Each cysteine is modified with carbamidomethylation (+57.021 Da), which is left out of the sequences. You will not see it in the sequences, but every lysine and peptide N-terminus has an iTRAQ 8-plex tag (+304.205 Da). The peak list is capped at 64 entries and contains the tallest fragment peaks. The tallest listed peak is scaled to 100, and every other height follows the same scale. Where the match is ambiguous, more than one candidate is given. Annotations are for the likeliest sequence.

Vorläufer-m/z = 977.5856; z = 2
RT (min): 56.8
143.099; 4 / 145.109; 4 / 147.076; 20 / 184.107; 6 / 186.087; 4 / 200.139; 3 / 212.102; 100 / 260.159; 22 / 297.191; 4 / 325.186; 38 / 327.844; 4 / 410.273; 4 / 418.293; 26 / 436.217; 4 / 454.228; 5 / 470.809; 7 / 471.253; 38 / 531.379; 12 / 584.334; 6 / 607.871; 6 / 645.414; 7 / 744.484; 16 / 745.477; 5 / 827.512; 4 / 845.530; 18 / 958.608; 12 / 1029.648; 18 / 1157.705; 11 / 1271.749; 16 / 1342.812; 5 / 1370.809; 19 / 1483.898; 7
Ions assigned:
y1 +Q	147.076
y2 +I	260.159
y4 +PN	471.253
y5 +L	584.334
b1 +L	418.293
b2 +L	531.379
b4 +GG	645.414
b5 +V	744.484
b6 +T	845.530
b7 +I	958.608
b8 +A	1029.648
b9 +Q	1157.705
b11 +GG	1271.749
b12 +V	1370.809
b13 +L	1483.898
y4-NH3	454.228
b6-H2O	827.512
int PN-CO	184.107
int QG	186.087
int PN	212.102
int LPN	325.186
Putative peptide: LLGGVTIAQGGVLPNIQ
Reliability: 0.99
Close rivals: none
Mods: only the fixed ones | Formula: C81[13C]7H152N23[15N]O25 | Mass error: +0.0 ppm | Matched intensity: 89% | Cleavages seen: 13 of 16 | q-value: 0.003 | Source protein: Histone H2A (A0A068L824) | Protein positions: 97-113 | Protein's organism: Ctenopharyngodon idella | Precursor neutral mass: 1953.157 Da | Cleavage: one end was not made by the enzyme | Stretches of unproven order: P14-N15

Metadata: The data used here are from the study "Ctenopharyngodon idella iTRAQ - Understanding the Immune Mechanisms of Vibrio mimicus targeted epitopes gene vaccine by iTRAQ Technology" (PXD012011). Organism: Ctenopharyngodon idella. Digestion enzyme: trypsin. Mass spectrometer: Q Exactive.